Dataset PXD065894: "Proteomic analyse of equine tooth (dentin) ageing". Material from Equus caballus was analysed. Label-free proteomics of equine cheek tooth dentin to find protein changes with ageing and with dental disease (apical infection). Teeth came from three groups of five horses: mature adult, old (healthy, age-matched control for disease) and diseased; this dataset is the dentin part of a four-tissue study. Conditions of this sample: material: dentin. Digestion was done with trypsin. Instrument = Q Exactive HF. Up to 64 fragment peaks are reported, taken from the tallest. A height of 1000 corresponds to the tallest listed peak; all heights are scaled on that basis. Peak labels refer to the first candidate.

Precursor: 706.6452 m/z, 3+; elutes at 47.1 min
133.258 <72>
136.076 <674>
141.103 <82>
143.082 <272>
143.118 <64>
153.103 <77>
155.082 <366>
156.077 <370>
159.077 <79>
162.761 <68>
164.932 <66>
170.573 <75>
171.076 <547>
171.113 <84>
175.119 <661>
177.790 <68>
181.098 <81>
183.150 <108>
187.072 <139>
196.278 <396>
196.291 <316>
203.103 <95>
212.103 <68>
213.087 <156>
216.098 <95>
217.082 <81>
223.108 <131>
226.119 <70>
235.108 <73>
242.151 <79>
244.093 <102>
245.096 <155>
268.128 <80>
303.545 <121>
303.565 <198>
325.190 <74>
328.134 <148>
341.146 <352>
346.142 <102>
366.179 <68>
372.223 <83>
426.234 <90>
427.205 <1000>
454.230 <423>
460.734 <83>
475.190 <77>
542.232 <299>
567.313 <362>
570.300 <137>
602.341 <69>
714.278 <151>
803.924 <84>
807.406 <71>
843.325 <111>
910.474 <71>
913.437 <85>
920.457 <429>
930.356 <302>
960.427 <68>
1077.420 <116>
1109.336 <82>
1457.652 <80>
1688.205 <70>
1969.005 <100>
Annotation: [(175.119, "y1 +R"), (427.205, "y3 +HD"), (542.232, "y4 +N(deam)"), (714.278, "y6 +GD"), (843.325, "y7 +E"), (930.356, "y8 +S"), (1077.420, "y9 +F"), (454.230, "b4"), (567.313, "b5 +L"), (183.150, "a2"), (426.234, "a4"), (328.134, "int(PM(ox)T-H2O)"), (341.146, "int(PDQ)"), (346.142, "int(PM(ox)T)"), (475.190, "int(PM(ox)TE)")]
Best hit: LPDQLPM(ox)TEFSEGDN(deam)HDR
Reliability: probable
Alternative assignments: LPDQLP(ox)MTEFSEGDN(deam)HDR (unlikely)
Calculated mass: 2116.9008 Da
Bonds covered: 9 of 17
Protein: Clusterin (CLU, Q29482)
Protein's organism: Equus caballus
Precursor neutral mass: 2116.914 Da
Order not fixed by the main ion series: L1-Q4, P6-E9, G13-D14, H16-D17